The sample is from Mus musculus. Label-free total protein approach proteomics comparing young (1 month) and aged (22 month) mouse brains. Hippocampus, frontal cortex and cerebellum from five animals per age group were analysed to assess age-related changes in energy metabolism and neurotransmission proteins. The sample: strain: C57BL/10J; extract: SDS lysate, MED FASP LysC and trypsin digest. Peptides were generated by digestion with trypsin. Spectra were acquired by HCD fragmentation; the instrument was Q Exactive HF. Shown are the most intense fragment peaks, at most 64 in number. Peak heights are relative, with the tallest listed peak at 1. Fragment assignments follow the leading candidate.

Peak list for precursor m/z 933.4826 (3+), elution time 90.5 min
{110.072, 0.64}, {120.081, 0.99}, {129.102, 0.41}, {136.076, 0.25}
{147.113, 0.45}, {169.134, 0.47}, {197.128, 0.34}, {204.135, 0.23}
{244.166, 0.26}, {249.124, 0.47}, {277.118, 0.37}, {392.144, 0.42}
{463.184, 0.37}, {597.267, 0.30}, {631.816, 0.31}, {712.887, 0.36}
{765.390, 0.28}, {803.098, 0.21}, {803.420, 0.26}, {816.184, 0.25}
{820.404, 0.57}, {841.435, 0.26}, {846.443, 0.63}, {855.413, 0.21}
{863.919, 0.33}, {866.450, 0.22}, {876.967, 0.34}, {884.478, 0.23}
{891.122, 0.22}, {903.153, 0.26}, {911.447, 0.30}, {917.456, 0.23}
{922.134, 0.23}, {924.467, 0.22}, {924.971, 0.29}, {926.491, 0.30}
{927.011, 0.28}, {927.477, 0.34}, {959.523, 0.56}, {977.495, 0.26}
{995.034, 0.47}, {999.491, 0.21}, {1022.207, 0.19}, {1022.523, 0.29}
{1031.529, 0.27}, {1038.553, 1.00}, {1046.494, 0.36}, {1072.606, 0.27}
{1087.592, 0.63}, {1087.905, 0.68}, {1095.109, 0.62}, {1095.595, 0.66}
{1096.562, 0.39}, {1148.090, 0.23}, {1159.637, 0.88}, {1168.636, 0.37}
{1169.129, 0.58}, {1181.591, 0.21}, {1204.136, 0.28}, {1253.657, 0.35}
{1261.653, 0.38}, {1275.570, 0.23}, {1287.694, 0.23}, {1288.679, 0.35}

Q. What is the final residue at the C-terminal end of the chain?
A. Residue: lysine (K).

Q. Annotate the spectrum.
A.
110.07 immonium H
120.08 immonium F
129.10 y1-H2O
147.11 y1
204.14 y2
249.12 a2
277.12 b2
392.14 b3
463.18 b4
712.89 y13²⁺
803.10 y22³⁺
820.40 b14²⁺
846.44 y8
855.41 b15-NH3²⁺
863.92 b15²⁺
876.97 y16²⁺
911.45 b16-H2O²⁺
926.49 y17²⁺
927.48 p-H2O³⁺
959.52 y9
995.03 y18²⁺
1038.55 y19²⁺
1046.49 b9
1072.61 y10
1095.11 y20²⁺
1159.64 y11
1168.64 y21²⁺
1169.13 y21²⁺+i
1204.14 y22²⁺
1261.65 y23²⁺
1287.69 y12

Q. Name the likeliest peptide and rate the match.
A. FEN[+0.9840]AFLSHVISQHQSLLGNIRSDGK [99%]